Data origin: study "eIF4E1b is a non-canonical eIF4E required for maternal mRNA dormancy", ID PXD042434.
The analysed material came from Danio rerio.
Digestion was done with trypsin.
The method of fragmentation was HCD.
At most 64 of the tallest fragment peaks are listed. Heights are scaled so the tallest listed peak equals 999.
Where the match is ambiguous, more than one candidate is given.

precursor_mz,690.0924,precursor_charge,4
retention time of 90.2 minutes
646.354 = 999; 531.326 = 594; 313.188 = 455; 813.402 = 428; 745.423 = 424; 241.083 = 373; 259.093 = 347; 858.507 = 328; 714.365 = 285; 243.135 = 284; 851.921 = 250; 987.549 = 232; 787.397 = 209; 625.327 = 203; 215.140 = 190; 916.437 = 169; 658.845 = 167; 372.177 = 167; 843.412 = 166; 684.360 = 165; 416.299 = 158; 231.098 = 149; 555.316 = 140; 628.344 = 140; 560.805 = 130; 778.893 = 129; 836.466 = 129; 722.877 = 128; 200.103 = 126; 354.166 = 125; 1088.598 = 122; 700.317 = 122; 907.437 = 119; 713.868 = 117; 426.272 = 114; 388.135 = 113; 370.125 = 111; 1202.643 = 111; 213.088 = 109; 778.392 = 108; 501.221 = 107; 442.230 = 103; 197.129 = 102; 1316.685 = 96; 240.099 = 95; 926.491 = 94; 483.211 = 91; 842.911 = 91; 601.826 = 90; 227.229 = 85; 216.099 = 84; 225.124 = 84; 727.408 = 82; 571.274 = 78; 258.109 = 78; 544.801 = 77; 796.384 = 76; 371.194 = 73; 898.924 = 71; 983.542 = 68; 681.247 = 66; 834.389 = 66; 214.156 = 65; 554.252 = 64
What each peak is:
  200.103 int AQ
  213.088 int TE-H2O
  215.140 int LE-CO
  216.099 int NT
  225.124 int LE-H2O
  231.098 int TE
  240.099 int EQ-H2O
  241.083 int EE-H2O
  243.135 int LE
  258.109 int EQ
  259.093 int EE
  313.188 b3
  354.166 int LEE-H2O
  370.125 int EEE-H2O
  371.194 int QLE
  372.177 int LEE
  388.135 int EEE
  416.299 y3
  426.272 b4
  442.230 int AQLE
  501.221 int LEEE
  531.326 y4
  544.801 y9(2+)
  555.316 b5
  601.826 y10(2+)
  628.344 y5-H2O
  646.354 y5
  658.845 y11(2+)
  684.360 b6
  713.868 y12-H2O(2+)
  714.365 y12-NH3(2+)
  722.877 y12(2+)
  727.408 y6-H2O
  745.423 y6
  778.392 y13-H2O(2+)
  778.893 y13-H2O(2+) 13C
  787.397 y13(2+)
  813.402 b7
  842.911 y14-H2O(2+)
  843.412 y14-NH3(2+)
  851.921 y14(2+)
  858.507 y7
  907.437 y15-H2O(2+)
  916.437 y15(2+)
  926.491 b8
  987.549 y8
  1088.598 y9
  1202.643 y10
  1316.685 y11
Top candidate: IAQLEEELEEEQNNTELVN[+0.9840]DRLK (very high)
Molecular formula: C115H189N31O47; Calculated mass: 2756.3352 Da; Backbone bonds with an ion: 18 of 22; From protein: Myosin-9 isoform X1 (myh9b, A0AC58J082); Protein positions: 1734-1756; Species: Danio rerio; Observed mass: 2756.340 Da; Order taken from the database: I1-Q3, R21-K23